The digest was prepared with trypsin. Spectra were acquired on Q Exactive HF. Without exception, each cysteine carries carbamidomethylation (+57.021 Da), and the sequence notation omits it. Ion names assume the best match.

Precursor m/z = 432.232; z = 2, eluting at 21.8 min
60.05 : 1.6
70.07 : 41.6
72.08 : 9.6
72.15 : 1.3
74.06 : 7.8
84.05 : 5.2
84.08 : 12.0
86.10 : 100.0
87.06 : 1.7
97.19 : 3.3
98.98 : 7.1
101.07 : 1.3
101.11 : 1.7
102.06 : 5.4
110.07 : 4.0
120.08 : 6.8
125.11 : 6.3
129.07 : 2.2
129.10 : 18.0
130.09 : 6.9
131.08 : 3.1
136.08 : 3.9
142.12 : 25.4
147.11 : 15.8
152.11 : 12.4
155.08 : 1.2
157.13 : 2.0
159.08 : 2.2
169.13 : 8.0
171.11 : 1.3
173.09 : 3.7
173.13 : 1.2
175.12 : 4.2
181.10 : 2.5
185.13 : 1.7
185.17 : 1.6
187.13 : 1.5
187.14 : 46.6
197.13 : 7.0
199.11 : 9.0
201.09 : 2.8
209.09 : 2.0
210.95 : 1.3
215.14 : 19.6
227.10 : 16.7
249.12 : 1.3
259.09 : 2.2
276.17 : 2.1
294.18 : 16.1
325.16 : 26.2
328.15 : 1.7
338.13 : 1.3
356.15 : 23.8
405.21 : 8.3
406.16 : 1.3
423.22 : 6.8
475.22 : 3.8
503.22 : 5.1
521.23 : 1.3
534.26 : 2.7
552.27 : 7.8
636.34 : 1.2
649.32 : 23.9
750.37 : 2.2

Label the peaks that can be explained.
70.07 = imm. P | 74.06 = imm. T | 84.05 = imm. E-18 | 84.08 = imm. K-17 | 86.10 = imm. L/I | 101.11 = imm. K | 102.06 = imm. E | 120.08 = imm. F | 129.10 = y_1-18 | 130.09 = y_1-17 | 147.11 = y_1 | 171.11 = TP-28 internal | 181.10 = TP-18 internal | 187.14 = a_2 | 197.13 = b_2-18 | 199.11 = TP internal | 209.09 = PE-18 internal | 215.14 = b_2 | 227.10 = PE internal | 259.09 = EE internal | 276.17 = y_2-18 | 294.18 = y_2 | 325.16 = y_5^2+ | 328.15 = TPE internal | 338.13 = PEE-18 internal | 356.15 = PEE internal | 405.21 = y_3-18 | 406.16 = EEF internal | 423.22 = y_3 | 503.22 = PEEF internal | 534.26 = y_4-18 | 552.27 = y_4 | 649.32 = y_5 | 750.37 = y_6

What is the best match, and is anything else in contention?
LTPEEFK
Reliability: confident, 99%